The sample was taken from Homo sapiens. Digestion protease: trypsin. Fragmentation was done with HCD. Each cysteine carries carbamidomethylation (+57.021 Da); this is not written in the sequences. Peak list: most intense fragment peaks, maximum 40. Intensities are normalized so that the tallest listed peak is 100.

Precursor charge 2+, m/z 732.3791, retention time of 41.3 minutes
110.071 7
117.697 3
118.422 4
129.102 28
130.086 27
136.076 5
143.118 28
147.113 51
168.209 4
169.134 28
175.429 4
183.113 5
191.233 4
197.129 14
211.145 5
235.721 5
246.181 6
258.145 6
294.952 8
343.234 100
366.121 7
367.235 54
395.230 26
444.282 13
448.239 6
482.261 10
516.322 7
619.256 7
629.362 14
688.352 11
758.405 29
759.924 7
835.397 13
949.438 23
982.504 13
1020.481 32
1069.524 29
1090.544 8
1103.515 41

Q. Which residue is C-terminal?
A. K (lysine).

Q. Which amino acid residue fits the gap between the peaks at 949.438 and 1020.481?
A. That is a gap of 71.043, so it matches alanine (A) (residue mass 71.037).

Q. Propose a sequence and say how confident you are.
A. (-17.03)-QLGISSHENATPVK, almost certain

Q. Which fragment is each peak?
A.
imm H 110.071
y1-H2O 129.102
y1-NH3 130.086
y1 147.113
a2 197.129
y2 246.181
int GIS 258.145
y3 343.234
a4 367.235
b4 395.230
y4 444.282
y8^2+ 448.239
b5 482.261
y6 629.362
y7 758.405
b8 835.397
b9 949.438
y9 982.504
b10 1020.481
y10 1069.524
b11-H2O 1103.515

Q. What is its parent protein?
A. WD repeat and FYVE domain-containing protein 3 (WDFY3, Q8IZQ1), residues 1354 to 1367.

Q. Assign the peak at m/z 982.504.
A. What appears at m/z 982.504 is y9, namely the last 9 residues (SHENATPVK), charge 1+.

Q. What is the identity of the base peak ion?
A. At m/z 343.234 the ion is y3, which denotes the last 3 residues (PVK), charge 1+.

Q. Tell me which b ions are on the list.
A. b4, b5, b8, b9 and b10.